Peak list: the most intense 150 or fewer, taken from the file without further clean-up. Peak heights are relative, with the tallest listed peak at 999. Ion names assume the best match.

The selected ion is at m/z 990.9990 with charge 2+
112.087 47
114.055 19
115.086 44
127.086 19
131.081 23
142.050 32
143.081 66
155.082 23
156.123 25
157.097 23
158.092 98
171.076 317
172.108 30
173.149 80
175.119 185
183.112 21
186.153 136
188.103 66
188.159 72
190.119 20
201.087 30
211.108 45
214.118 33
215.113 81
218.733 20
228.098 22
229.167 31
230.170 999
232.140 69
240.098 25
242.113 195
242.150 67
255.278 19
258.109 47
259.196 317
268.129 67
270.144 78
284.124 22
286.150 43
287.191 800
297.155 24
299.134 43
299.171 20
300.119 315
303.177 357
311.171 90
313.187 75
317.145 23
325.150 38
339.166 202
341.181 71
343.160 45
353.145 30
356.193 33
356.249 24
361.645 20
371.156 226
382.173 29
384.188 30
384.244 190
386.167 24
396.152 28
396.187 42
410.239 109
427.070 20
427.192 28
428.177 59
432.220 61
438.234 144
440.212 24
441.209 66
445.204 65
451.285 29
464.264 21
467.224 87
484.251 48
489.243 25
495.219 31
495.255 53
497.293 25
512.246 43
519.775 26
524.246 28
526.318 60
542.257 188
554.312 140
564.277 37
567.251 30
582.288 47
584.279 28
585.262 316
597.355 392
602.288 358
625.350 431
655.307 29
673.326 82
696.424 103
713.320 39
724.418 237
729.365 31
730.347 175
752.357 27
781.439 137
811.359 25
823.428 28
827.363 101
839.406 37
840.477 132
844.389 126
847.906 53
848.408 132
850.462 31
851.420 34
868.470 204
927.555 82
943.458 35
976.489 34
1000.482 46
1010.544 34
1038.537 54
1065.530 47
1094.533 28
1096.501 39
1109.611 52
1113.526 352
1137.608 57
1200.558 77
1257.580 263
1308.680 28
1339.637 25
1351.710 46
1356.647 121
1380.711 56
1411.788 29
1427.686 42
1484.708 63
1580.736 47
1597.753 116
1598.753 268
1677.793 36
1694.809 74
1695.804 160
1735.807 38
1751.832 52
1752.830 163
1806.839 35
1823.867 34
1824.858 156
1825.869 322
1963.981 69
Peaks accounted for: imm(R-NH3) = 112.09, P[Oxidation]G-CO internal = 143.08, VG internal = 157.10, y1-NH3 = 158.09, P[Oxidation]G internal = 171.08, y1 = 175.12, PP[Oxidation]-CO internal = 183.11, SP[Oxidation] internal = 201.09, PP[Oxidation] internal = 211.11, VN internal = 214.12, y2-NH3 = 215.11, whole tag = 230.17, y2 = 232.14, GSP[Oxidation]-H2O internal = 240.10, P[Oxidation]GA internal = 242.11, GSP[Oxidation] internal = 258.11, a1 = 259.20, PP[Oxidation]G internal = 268.13, P[Oxidation]GV internal = 270.14, y3-NH3 = 286.15, b1 = 287.19, GAP[Oxidation]G internal = 299.13, P[Oxidation]GE internal = 300.12, y3 = 303.18, PP[Oxidation]GA internal = 339.17, P[Oxidation]GAV internal = 341.18, a2 = 356.25, AP[Oxidation]GE internal = 371.16, P[Oxidation]GVN internal = 384.19, b2 = 384.24, P[Oxidation]GEAG internal = 428.18, y4 = 432.22, PP[Oxidation]GAV internal = 438.23, P[Oxidation]GVNG internal = 441.21, y5 = 489.24, PP[Oxidation]GAVG internal = 495.26, b3 = 497.29, P[Oxidation]GVNGA internal = 512.25, a4 = 526.32, b4 = 554.31, y6-H2O = 584.28, y6-NH3 = 585.26, a5 = 597.36, y6 = 602.29, b5 = 625.35, y7 = 673.33, a6 = 696.42, y8-NH3 = 713.32, b6 = 724.42, y8 = 730.35, b7 = 781.44, y9-NH3 = 827.36, a8 = 840.48, y9 = 844.39, y19^2+ = 847.91, b8-H2O = 850.46, b8 = 868.47, y10 = 943.46, y11 = 1000.48, a10 = 1010.54, b10 = 1038.54, y12-NH3 = 1096.50, a11 = 1109.61, y12 = 1113.53, b11 = 1137.61, y13 = 1200.56, y14 = 1257.58, b13 = 1308.68, y15 = 1356.65, y16 = 1427.69, y17 = 1484.71, y18-NH3 = 1580.74, y18 = 1597.75, y19-NH3 = 1677.79, y19 = 1694.81
Peptide call: [TMT6plex]-GPP[Oxidation]GAVGSP[Oxidation]GVNGAP[Oxidation]GEAGR (confidence 75%) / other (confidence 25%)

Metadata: Organism(s): Mus musculus. Organ cryosections UV-crosslinked (254 nm) or not, lysed, poly(A) RNPs captured on LNA2.T beads and RNase-eluted; SP3 digestion, TMT10plex labelling, high-pH fractionation; nano-LC C18 on Orbitrap Fusion Lumos, positive DDA. Recorded for this sample: strain: C57BL/6J; genotype: wild type. Protease for the digest: trypsin. Acquisition instrument: Orbitrap Fusion Lumos.